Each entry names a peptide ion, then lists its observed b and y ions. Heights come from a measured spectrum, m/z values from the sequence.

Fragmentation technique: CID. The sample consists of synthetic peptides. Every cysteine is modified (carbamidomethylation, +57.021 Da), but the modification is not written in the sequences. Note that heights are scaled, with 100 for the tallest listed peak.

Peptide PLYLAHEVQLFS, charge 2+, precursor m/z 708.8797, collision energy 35
<253.118, 4> "y2"
<348.197, 2> "b6^2+"
<366.202, 4> "y3"
<374.207, 1> "b3"
<494.261, 5> "y4"
<526.282, 35> "b9^2+"
<558.329, 1> "b5"
<582.824, 100> "b10^2+"
<593.329, 4> "y5"
<603.811, 2> "y10^2+"
<656.358, 74> "b11^2+"
<660.353, 4> "y11^2+"
<695.388, 6> "b6"
<824.430, 3> "b7"
<859.431, 2> "y7"
<923.499, 11> "b8"
<1043.552, 1> "y9"
<1051.557, 18> "b9"
<1164.641, 29> "b10"
<1206.615, 2> "y10"

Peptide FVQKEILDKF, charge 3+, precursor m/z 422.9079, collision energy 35
<166.086, 15> "y1"
<247.144, 29> "b2"
<261.650, 9> "y4^2+"
<294.181, 10> "y2"
<316.674, 6> "b5^2+"
<318.192, 7> "y5^2+"
<373.216, 21> "b6^2+"
<382.713, 1> "y6^2+"
<409.208, 26> "y3"
<429.758, 2> "b7^2+"
<446.761, 13> "y7^2+"
<487.271, 3> "b8^2+"
<503.298, 30> "b4"
<510.790, 100> "y8^2+"
<522.292, 40> "y4"
<551.319, 29> "b9^2+"
<560.324, 10> "y9^2+"
<632.340, 8> "b5"
<635.376, 7> "y5"
<745.424, 7> "b6"
<764.419, 1> "y6"

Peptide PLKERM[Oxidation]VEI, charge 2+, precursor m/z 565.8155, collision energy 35
<211.144, 5> "b2"
<261.145, 1> "y2"
<339.239, 3> "b3"
<435.747, 12> "b7^2+"
<460.747, 26> "y7^2+"
<468.282, 26> "b4"
<500.268, 100> "b8^2+"
<517.289, 10> "y8^2+"
<624.383, 3> "b5"
<663.349, 6> "y5"
<771.418, 1> "b6"
<792.392, 9> "y6"
<870.487, 8> "b7"
<920.487, 12> "y7"
<999.529, 1> "b8"

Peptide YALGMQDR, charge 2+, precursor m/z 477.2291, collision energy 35
<175.119, 2> "y1"
<235.108, 61> "b2"
<290.146, 4> "y2"
<303.637, 11> "y5^2+"
<348.192, 21> "b3"
<360.179, 48> "y6^2+"
<395.697, 2> "y7^2+"
<405.213, 6> "b4"
<418.204, 15> "y3"
<536.254, 6> "b5"
<549.245, 14> "y4"
<606.266, 84> "y5"
<664.312, 2> "b6"
<719.350, 100> "y6"
<779.339, 3> "b7"
<790.388, 8> "y7"

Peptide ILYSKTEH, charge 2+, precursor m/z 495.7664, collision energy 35
<156.077, 5> "y1"
<227.175, 23> "b2"
<257.635, 1> "y4^2+"
<382.682, 51> "y6^2+"
<386.167, 5> "y3"
<390.239, 4> "b3"
<439.224, 30> "y7^2+"
<477.271, 4> "b4"
<514.262, 5> "y4"
<601.294, 22> "y5"
<605.366, 1> "b5"
<764.357, 100> "y6"
<835.456, 9> "b7"
<877.441, 5> "y7"

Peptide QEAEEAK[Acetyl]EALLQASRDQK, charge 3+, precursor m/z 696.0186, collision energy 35
<258.108, 9> "b2"
<275.171, 10> "y2"
<329.146, 1> "b3"
<390.198, 2> "y3"
<416.717, 1> "y7^2+"
<473.259, 3> "y8^2+"
<529.801, 2> "y9^2+"
<546.299, 1> "y4"
<565.320, 5> "y10^2+"
<571.272, 2> "b10^2+"
<587.231, 7> "b5"
<629.841, 10> "y11^2+"
<633.331, 3> "y5"
<658.268, 2> "b6"
<691.844, 1> "b12^2+"
<704.369, 3> "y6"
<714.894, 12> "y12^2+"
<750.412, 58> "y13^2+"
<814.934, 100> "y14^2+"
<832.427, 5> "y7"
<848.929, 4> "b15^2+"
<879.455, 32> "y15^2+"
<906.442, 8> "b16^2+"
<914.974, 56> "y16^2+"
<945.511, 3> "y8"
<970.471, 6> "b17^2+"
<979.495, 3> "y17^2+"

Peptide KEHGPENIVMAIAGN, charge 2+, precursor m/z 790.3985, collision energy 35
<258.145, 2> "b2"
<261.119, 5> "y3"
<374.203, 5> "y4"
<395.204, 4> "b3"
<396.685, 1> "b7^2+"
<445.241, 6> "y5"
<452.225, 2> "b4"
<453.227, 2> "b8^2+"
<502.762, 3> "b9^2+"
<549.278, 2> "b5"
<568.282, 8> "b10^2+"
<576.281, 9> "y6"
<603.800, 60> "b11^2+"
<660.342, 100> "b12^2+"
<661.830, 3> "y13^2+"
<675.349, 18> "y7"
<678.321, 5> "b6"
<695.861, 92> "b13^2+"
<724.372, 74> "b14^2+"
<726.351, 10> "y14^2+"
<902.476, 3> "y9"
<905.448, 11> "b8"
<1004.516, 30> "b9"
<1128.572, 1> "y11"
<1135.556, 16> "b10"
<1185.593, 5> "y12"
<1206.594, 19> "b11"
<1319.678, 17> "b12"
<1322.652, 6> "y13"
<1447.736, 1> "b14"
<1451.695, 2> "y14"

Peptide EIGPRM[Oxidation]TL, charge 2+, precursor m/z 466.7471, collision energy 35
<233.150, 8> "y2"
<243.134, 11> "b2"
<317.173, 14> "y5^2+"
<345.684, 100> "y6^2+"
<401.200, 8> "b7^2+"
<402.226, 5> "y7^2+"
<536.286, 3> "y4"
<633.339, 8> "y5"
<690.360, 51> "y6"

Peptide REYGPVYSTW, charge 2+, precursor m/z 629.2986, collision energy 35
<205.097, 28> "y1"
<286.151, 6> "b2"
<306.145, 22> "y2"
<393.177, 19> "y3"
<433.214, 14> "b7^2+"
<449.214, 8> "b3"
<476.730, 3> "b8^2+"
<506.236, 11> "b4"
<527.254, 14> "b9^2+"
<556.240, 61> "y4"
<603.289, 6> "b5"
<702.357, 100> "b6"
<752.361, 6> "y6"
<809.383, 8> "y7"
<865.420, 72> "b7"
<952.452, 31> "b8"
<972.446, 6> "y8"
<1053.500, 78> "b9"

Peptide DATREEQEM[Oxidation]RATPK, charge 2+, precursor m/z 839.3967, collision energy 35
<244.166, 2> "y2"
<416.250, 2> "y4"
<444.220, 3> "b4"
<480.207, 1> "b8^2+"
<553.269, 2> "y9^2+"
<572.352, 4> "y5"
<573.263, 6> "b5"
<631.775, 2> "b10^2+"
<667.294, 4> "b11^2+"
<695.841, 3> "y11^2+"
<702.305, 17> "b6"
<717.818, 29> "b12^2+"
<719.387, 16> "y6"
<746.365, 4> "y12^2+"
<766.344, 14> "b13^2+"
<781.883, 89> "y13^2+"
<830.364, 100> "b7"
<959.406, 31> "b8"
<976.488, 11> "y8"
<1105.531, 4> "y9"
<1234.573, 2> "y10"

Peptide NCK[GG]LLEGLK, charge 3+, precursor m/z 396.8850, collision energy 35
<147.113, 7> "y1"
<223.634, 3> "y4^2+"
<259.113, 15> "b3^2+"
<260.197, 4> "y2"
<275.081, 21> "b2"
<280.176, 22> "y5^2+"
<315.655, 41> "b4^2+"
<317.218, 39> "y3"
<336.718, 7> "y6^2+"
<372.197, 67> "b5^2+"
<436.718, 19> "b6^2+"
<446.261, 100> "y4"
<457.787, 52> "y7^2+"
<465.229, 3> "b7^2+"
<517.219, 17> "b3"
<521.771, 3> "b8^2+"
<537.802, 43> "y8^2+"
<559.345, 71> "y5"
<630.303, 16> "b4"
<672.429, 11> "y6"
<743.387, 3> "b5"